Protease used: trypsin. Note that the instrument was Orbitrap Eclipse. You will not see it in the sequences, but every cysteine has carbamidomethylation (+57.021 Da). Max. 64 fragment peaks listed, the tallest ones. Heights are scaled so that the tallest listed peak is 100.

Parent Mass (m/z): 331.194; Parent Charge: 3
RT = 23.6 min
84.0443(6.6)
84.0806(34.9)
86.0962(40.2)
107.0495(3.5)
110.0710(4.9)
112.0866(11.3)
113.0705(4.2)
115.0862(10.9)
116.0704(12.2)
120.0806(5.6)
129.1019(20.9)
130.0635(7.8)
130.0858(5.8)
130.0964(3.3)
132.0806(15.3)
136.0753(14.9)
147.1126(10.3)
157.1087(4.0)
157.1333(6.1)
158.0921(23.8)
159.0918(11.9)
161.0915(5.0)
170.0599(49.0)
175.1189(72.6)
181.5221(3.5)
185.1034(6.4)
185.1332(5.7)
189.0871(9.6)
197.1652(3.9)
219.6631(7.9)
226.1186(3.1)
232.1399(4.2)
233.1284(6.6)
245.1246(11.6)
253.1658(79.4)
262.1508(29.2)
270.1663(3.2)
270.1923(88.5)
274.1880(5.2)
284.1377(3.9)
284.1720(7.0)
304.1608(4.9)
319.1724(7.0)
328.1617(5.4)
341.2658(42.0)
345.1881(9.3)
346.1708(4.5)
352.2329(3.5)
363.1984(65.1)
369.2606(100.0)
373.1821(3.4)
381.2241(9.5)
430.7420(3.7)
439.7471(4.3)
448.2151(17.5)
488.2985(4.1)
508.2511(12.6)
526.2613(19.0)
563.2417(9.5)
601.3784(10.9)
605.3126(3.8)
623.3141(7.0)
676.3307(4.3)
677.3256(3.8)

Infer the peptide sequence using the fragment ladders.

At charge 3+, a precursor m/z of 331.194 gives a neutral mass of 990.560 Da.

y series read C-terminus first; origin at water plus a proton (19.018):
y1 175.1189: +156.1011 = R
y2 262.1508: +87.0319 = S
y3 363.1984: +101.0476 = T
y4 526.2613: +163.0629 = Y
y5 623.3141: +97.0528 = P
From the final y ion to the full peptide (MH+): 368.25 = a gap of unknown composition

Start at 1.007 (a proton) and follow the b series from the N-terminus:
b2 270.1923: +269.1850 = a gap consistent with L/I + R
b3 369.2606: +99.0683 = V

That gives (269.1850 Da)VPYTSR; these steps do not settle the rest.

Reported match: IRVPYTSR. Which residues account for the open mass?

The gap of 269.1850 is IR, calculated 269.185.
The whole peptide comes to 990.561 Da, against 990.560 measured.

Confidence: 99%
Fragment assignments:
86.10  imm L/I
112.09  imm R-NH3
136.08  imm Y
157.11  y1-H2O
158.09  y1-NH3
161.09  internal-TS-CO
175.12  y1
185.13  b3^2+
189.09  internal-TS
245.12  y2-NH3
253.17  b2-NH3
262.15  y2
270.19  b2
341.27  a3
345.19  y3-H2O
346.17  y3-NH3
352.23  b3-NH3
363.20  y3
369.26  b3
430.74  y7-H2O^2+
439.75  y7^2+
508.25  y4-H2O
526.26  y4
623.31  y5